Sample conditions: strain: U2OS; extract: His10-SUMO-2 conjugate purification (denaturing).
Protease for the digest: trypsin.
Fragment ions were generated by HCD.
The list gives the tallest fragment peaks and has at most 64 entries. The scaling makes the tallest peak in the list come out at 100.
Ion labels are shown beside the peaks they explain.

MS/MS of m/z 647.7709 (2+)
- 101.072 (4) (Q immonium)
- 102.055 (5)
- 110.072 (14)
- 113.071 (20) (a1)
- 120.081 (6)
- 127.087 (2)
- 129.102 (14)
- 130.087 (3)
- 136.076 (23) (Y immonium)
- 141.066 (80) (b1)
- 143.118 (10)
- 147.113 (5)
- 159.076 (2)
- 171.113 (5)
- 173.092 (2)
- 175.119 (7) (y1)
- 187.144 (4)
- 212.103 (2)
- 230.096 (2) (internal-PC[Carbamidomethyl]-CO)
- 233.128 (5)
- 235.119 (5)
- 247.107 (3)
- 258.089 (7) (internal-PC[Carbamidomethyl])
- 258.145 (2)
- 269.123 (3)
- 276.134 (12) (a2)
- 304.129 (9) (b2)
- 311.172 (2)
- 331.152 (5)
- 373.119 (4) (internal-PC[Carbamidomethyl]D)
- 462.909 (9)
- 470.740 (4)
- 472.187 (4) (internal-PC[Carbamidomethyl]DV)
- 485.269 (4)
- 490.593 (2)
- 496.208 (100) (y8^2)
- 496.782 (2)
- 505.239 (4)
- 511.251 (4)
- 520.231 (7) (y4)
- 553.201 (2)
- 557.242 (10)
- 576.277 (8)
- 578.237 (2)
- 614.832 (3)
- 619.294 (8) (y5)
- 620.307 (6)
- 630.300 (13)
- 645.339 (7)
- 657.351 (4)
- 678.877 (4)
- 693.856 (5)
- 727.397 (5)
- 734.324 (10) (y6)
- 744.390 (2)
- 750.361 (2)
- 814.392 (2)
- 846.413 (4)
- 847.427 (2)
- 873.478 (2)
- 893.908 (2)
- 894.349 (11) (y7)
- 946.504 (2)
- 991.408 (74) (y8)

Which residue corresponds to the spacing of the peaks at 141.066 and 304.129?
Peak-to-peak difference 163.063; matches tyrosine (Y), residue mass 163.063.

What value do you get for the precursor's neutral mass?
Subtract 1.00728 from the m/z and multiply the result by 2: 1293.527 Da.

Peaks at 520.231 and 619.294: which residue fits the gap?
The match is valine (V): gap 99.063, residue mass 99.068.

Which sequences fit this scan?
1. [Carbamyl]-PYPC[Carbamidomethyl]DVC[Carbamidomethyl]GQR [confident, 99%]

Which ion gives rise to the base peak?
The identity of the m/z 496.208 peak is y8^2: the last 8 residues (PCDVCGQR), charge 2+.

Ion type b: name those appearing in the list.
b1 and b2.

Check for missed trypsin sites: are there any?
No.

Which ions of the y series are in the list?
y1, y4, y5, y6, y7 and y8.